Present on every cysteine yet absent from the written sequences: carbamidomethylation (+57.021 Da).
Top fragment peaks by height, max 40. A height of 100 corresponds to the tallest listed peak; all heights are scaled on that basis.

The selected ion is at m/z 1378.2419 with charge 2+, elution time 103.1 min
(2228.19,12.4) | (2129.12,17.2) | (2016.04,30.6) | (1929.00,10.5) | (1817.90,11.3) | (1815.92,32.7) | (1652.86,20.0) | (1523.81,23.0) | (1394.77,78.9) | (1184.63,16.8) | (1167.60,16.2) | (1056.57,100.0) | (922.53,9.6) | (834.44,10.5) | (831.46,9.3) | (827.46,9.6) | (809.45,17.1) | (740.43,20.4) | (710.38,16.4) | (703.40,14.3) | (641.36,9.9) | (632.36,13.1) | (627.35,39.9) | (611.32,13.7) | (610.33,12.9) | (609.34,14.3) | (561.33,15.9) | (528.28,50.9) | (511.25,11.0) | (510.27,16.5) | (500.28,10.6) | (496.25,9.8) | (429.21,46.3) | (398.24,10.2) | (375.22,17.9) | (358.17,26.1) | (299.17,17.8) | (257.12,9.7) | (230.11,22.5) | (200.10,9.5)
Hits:
- TQQAVVISLYEEPIQPQQAASVVEK [90%]
Modifications: none; Monoisotopic mass: 2754.4440 Da; Mass error: +9.2 ppm; Share of listed intensity explained: 93%; Backbone bonds with an ion: 18 of 24; Order taken from the database: T1-Q2, P13-I14, P16-Q17, S21-V22, V23-K25
Fragment ions:
1056.57 → y10
1394.77 → y13
528.28 → b5
429.21 → b4
627.35 → b6
1815.92 → y16
2016.04 → y18
358.17 → b3
1523.81 → y14
230.11 → b2
740.43 → b7
1652.86 → y15
375.22 → y3
299.17 → internal QAV
2129.12 → y19
809.45 → b8-18
1184.63 → y11
510.27 → b5-18
1167.60 → y11-17
561.33 → y5
703.40 → y7
609.34 → b6-18
632.36 → y6
610.33 → b6-17
2228.19 → y20
511.25 → b5-17
500.28 → a5
1929.00 → y17
398.24 → internal QAVV
496.25 → internal PQQAA
257.12 → internal QQ
922.53 → b9-18
827.46 → b8
200.10 → internal QA
831.46 → y8

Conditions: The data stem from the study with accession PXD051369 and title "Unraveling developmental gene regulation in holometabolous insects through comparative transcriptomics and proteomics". The sample was prepared from Bombyx mori. Proteins were digested with trypsin. The peptide ions were fragmented by HCD; the mass spectrometer was Orbitrap Exploris 480.